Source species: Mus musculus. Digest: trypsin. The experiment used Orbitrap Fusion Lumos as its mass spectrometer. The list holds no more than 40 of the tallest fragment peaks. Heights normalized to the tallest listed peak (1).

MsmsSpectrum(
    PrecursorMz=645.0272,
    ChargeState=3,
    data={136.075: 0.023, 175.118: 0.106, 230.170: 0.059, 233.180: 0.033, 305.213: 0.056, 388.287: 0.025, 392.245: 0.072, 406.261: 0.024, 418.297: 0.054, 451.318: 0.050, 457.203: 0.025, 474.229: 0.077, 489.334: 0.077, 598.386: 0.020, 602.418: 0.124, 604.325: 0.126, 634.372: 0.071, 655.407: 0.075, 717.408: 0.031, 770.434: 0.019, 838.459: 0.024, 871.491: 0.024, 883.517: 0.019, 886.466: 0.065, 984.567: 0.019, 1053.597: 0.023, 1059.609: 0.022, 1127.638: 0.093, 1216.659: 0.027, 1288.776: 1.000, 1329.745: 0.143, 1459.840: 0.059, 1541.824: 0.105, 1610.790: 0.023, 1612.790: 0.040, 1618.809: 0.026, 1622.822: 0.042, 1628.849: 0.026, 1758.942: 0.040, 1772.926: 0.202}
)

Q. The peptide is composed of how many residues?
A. 11 amino acid residues.

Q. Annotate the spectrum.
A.
175.118	y1 +R
474.229	y4 +PSD
1053.597	y6 +FK(tmtpro)
1216.659	y7 +Y
1329.745	y8 +L
1541.824	y10 +PD
392.245	b1 +(tmtpro)-S
604.325	b3 +PD
717.408	b4 +L
1459.840	b7 +YFK(tmtpro)
1758.942	b10 +PSD
457.203	y4-NH3
770.434	b8-NH3 2+
136.075	imm(Y)
305.213	intact tag

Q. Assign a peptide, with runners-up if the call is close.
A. (tmtpro)-SPDLYFK(tmtpro)PSDR
Conf.: almost certain

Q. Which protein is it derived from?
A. Isoform 3 of Titin (Ttn, A2ASS6-3), residues 4894 to 4904.